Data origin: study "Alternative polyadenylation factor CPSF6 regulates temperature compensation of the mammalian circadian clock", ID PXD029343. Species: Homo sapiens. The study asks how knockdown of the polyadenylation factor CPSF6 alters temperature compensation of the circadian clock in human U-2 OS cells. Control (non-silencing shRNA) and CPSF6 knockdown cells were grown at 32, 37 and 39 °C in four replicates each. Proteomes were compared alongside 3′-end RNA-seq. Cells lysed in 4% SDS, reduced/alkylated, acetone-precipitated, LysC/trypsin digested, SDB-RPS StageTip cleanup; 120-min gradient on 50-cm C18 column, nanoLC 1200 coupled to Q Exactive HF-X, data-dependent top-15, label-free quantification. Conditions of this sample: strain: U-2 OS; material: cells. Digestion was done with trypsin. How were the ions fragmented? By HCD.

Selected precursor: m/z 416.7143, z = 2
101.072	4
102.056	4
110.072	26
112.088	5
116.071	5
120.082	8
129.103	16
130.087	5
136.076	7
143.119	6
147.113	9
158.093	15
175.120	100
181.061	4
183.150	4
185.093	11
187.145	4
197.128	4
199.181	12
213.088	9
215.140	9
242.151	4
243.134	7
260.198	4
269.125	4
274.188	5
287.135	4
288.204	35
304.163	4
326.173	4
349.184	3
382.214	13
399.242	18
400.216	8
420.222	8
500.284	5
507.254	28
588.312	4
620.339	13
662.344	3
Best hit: DPLSASSR
Chance of being right: 0.95
Could also be: nothing close
Modified residues: none
Molecular formula: C33H57N11O14
Calculated monoisotopic mass: 831.4086 Da
Precursor error: +6.5 ppm
Explained intensity: 44%
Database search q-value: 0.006
Species: Homo sapiens
Observed mass: 831.414 Da
Order taken from the database: D1-P2
Peak annotations: 112.088 imm. R-NH3, 158.093 y1-NH3, 175.120 y1, 185.093 a2, 213.088 b2, 326.173 b3, 349.184 y3, 420.222 y4, 507.254 y5, 620.339 y6